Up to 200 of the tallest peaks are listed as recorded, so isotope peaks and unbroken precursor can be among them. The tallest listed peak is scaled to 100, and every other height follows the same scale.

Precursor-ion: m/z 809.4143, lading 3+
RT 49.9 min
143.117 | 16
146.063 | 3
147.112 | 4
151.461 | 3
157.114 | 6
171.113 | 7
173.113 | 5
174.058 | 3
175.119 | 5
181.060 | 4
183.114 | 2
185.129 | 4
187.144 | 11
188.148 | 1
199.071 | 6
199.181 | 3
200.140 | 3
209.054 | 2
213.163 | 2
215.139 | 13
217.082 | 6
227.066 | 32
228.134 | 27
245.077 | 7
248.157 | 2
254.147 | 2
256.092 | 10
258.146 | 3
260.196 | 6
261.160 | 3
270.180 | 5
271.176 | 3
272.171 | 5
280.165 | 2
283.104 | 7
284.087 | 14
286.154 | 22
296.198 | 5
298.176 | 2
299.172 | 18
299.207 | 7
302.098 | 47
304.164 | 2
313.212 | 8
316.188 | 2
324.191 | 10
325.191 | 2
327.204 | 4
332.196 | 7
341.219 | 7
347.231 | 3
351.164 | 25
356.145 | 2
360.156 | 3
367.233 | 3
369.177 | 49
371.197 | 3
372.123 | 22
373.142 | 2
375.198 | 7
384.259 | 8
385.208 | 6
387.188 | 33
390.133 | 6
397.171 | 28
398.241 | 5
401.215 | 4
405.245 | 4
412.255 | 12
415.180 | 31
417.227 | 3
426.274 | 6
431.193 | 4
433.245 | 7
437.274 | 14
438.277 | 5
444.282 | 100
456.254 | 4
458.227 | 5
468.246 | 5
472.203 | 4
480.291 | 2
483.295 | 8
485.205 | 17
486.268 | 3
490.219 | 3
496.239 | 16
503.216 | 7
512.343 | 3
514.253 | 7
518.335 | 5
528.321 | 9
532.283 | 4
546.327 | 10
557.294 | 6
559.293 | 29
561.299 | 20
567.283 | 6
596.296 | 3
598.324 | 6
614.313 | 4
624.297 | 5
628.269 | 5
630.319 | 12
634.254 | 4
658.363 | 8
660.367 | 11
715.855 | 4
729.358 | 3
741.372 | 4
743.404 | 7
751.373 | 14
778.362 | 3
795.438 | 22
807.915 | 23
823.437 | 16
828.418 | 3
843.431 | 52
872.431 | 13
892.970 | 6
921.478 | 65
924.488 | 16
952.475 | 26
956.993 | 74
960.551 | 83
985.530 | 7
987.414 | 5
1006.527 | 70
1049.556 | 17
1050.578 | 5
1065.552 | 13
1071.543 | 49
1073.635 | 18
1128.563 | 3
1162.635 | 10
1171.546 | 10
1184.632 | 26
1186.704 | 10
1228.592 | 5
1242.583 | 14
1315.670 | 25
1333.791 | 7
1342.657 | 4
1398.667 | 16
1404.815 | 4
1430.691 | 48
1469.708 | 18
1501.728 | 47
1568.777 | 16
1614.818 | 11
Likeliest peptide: EDGIVAGVALADMIFEHVDPSLK
Confidence in the match: 99%
Other candidates: none
Chemical formula: C108H172N26O35S
Calculated mass: 2425.2199 Da
Error: +0.5 ppm
Explained intensity: 53%
Backbone bonds with an ion: 19 of 22
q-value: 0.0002
Order taken from the database: E1-D2, H17-D19
Fragment ions:
mz,ion
147.11,y1
260.20,y2
347.23,y3
444.28,y4
795.44,y7
924.49,y8
1071.54,y9
1184.63,y10
1315.67,y11
1430.69,y12
715.86,y12^2+
1501.73,y13
751.37,y13^2+
1614.82,y14
843.43,y15^2+
892.97,y16^2+
921.48,y17^2+
956.99,y18^2+
1006.53,y19^2+
245.08,b2
302.10,b3
415.18,b4
514.25,b5
741.37,b8
1242.58,b13
426.27,y4-18
227.07,b2-18
284.09,b3-18
397.17,b4-18
496.24,b5-18
567.28,b6-18
624.30,b7-18
217.08,a2
387.19,a4
143.12,internal GI-28
171.11,internal GI
185.13,internal AL
228.13,internal VAG
261.16,internal IF
270.18,internal GIV
280.17,internal PSL-18
298.18,internal PSL
299.17,internal AGVA
327.20,internal VAGV
341.22,internal GIVA
360.16,internal DMI
385.21,internal DGIV
431.19,internal LADM

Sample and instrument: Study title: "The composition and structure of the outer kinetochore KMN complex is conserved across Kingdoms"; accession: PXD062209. The specimen is from Arabidopsis thaliana. Experimental condition: material: cell suspension culture; extract: GSrhino affinity purification, on-bead digest. Enzyme used for proteolysis: trypsin. Instrument: Q Exactive.